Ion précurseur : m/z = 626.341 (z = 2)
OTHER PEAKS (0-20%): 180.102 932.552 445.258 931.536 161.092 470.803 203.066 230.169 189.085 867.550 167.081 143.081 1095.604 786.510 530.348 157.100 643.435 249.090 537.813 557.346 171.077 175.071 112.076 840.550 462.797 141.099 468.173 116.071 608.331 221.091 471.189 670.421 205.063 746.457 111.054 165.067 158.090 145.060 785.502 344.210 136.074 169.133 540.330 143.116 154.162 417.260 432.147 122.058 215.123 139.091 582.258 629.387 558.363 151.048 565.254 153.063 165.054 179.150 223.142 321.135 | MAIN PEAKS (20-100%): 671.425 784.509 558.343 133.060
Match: [TMT6plex]-NTLIIM[Oxidation]TSN [99%]
Elemental formula: C50[13C]4H95N12[15N]O18S
Cleavages seen: 7 of 8
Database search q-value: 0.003
Observed mass: 1250.667 Da
Termini: one end was not made by the enzyme
Order not fixed by the main ion series: T7-S8
Peak labels:
* 133.060 = y1
* 321.135 = y3
* 468.173 = y4
* 344.210 = b1
* 445.258 = b2
* 558.343 = b3
* 671.425 = b4
* 784.509 = b5
* 931.536 = b6
* 203.066 = y2-NH3
* 540.330 = b3-H2O
* 867.550 = b6-CH4SO
* 417.260 = a2
* 530.348 = a3
* 161.092 = internal TS-CO
* 171.077 = internal TS-H2O
* 189.085 = internal TS
* 249.090 = internal M[Oxidation]T
* 230.169 = intact tag

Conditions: Sample details: organism: Haematococcus pluvialis; material: extracellular vesicles from culture medium; treatment: high light (350 µmol/m2/s) and sodium acetate (45 mM) stress; extract: exosome protein extraction kit, tryptic peptides; method: TMT labelling, HPLC fractionation, LC-MS/MS. Proteins were digested with trypsin.